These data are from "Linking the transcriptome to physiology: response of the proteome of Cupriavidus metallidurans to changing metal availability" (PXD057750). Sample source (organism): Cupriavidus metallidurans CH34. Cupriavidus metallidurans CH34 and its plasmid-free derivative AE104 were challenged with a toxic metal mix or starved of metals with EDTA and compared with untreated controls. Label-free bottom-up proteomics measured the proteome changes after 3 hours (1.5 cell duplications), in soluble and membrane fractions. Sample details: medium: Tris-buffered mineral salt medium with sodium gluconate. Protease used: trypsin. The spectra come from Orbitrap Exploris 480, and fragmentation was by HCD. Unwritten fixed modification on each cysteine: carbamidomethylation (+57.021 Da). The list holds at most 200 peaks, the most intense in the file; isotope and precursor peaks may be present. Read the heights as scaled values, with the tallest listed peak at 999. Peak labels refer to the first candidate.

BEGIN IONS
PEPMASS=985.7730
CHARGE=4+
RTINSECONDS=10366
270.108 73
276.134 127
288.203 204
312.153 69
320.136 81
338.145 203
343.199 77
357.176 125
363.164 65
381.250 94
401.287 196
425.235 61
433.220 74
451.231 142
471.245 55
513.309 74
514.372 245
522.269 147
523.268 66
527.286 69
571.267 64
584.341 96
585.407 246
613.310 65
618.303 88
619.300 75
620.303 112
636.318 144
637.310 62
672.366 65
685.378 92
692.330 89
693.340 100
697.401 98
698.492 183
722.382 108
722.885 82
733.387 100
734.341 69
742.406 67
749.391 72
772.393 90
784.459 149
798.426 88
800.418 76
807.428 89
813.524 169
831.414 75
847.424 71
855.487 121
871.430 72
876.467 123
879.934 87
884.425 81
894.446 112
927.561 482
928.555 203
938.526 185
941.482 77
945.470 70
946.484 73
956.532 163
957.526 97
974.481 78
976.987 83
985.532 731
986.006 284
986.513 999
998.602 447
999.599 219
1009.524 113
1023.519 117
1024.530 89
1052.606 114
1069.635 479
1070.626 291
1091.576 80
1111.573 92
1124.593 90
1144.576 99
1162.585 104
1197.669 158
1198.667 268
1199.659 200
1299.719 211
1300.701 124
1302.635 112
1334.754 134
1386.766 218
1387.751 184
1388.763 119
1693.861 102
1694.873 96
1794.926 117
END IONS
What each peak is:
- 288.203: y2
- 401.287: y3
- 514.372: y4
- 585.407: y5
- 698.492: y6
- 813.524: y7
- 927.561: y8
- 998.602: y9
- 1198.667: y11
- 1299.719: y12
- 1386.766: y13
- 1693.861: y16
- 1794.926: y17
- 584.341: b6
- 685.378: b7
- 343.199: b7++
- 784.459: b8
- 855.487: b9
- 956.532: b10
- 1069.635: b11
- 1197.669: b12
- 1009.524: y19-H2O++
- 938.526: b10-H2O
- 1052.606: b11-NH3
- 276.134: internal-FQ
- 363.164: internal-SFQ
- 999.599: y9 iso1
- 1694.873: y16 iso1
Proposed peptide: GKGEVLTVATIQSELGSSFQITGSYSTEAANDLALLLR (confident)
Calculated monoisotopic mass: 3939.0477 Da | Mass error: +3.9 ppm | Matched intensity: 39% | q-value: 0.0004 | Protein: Protein translocase subunit SecD (secD, Q1LJ57) | Species: Cupriavidus metallidurans | Neutral mass: 3939.063 Da | Stretches of unproven order: G1-L6, S13-I21, G23-Y25, E28-A29, L37-R38